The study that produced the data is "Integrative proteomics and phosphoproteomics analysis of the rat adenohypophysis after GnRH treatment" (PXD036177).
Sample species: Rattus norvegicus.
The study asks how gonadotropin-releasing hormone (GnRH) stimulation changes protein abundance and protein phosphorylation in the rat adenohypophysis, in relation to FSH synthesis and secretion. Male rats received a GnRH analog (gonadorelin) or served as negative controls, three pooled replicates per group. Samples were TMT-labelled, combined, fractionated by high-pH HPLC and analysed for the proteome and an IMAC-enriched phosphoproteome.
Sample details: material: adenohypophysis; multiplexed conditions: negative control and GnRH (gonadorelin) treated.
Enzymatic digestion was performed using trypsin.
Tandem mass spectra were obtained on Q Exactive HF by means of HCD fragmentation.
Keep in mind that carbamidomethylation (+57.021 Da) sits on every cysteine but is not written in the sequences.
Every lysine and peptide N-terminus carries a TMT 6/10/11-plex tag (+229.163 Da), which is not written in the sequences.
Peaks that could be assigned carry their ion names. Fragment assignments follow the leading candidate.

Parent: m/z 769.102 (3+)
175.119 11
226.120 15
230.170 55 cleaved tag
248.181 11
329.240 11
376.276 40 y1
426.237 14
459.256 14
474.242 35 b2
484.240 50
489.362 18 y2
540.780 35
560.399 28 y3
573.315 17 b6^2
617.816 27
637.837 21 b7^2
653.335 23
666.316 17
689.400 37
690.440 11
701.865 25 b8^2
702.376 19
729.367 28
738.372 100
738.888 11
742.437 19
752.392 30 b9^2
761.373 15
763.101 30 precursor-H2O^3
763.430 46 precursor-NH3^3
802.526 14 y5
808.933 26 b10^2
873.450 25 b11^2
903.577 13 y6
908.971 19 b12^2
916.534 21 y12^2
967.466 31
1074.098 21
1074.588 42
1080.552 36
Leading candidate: EDQKGEEQTIEALK, 0.99
PTMs: only the fixed ones
Chemical formula: C91[13C]12H172N21[15N]3O34
Bond coverage: 9 of 13
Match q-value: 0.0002
Precursor neutral mass: 2304.284 Da
Stretches of unproven order: E1-D2, Q3-E6